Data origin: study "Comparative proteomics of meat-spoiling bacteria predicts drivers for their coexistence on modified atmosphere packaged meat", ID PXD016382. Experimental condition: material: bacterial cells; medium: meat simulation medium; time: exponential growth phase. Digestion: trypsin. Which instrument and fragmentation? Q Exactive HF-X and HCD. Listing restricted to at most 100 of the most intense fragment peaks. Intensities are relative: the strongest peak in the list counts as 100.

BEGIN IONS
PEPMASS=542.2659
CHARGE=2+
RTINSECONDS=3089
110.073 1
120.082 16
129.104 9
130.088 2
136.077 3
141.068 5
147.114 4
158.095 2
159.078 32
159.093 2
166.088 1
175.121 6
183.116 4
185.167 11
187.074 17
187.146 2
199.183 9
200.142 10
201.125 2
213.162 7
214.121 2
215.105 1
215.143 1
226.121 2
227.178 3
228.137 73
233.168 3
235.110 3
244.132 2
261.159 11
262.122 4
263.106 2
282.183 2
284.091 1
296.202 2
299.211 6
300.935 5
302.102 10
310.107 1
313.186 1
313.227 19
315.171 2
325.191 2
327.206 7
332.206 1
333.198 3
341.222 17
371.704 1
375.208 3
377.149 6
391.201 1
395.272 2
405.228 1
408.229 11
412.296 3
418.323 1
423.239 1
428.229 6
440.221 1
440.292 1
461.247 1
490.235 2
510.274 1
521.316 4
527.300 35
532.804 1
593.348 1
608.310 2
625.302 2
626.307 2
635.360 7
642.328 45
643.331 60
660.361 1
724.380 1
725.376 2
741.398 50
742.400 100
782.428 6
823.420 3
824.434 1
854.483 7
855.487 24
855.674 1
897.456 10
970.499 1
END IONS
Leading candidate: DADFNIFNK
ID confidence: confident, 99%
Modified residues: none; Molecular formula: C49H70N12O16; Calculated monoisotopic mass: 1082.5033 Da; Neutral mass: 1082.517 Da
Peak assignments:
m/z 159.078: a2
m/z 187.074: b2
m/z 120.082: imm F
m/z 408.229: y3
m/z 261.159: y2
m/z 302.102: b3
m/z 897.456: y7
m/z 129.104: y1-H2O
m/z 635.360: y5
m/z 782.428: y6
m/z 147.114: y1
m/z 521.316: y4
m/z 130.088: y1-NH3
m/z 244.132: y2-NH3
m/z 284.091: b3-H2O
m/z 391.201: y3-NH3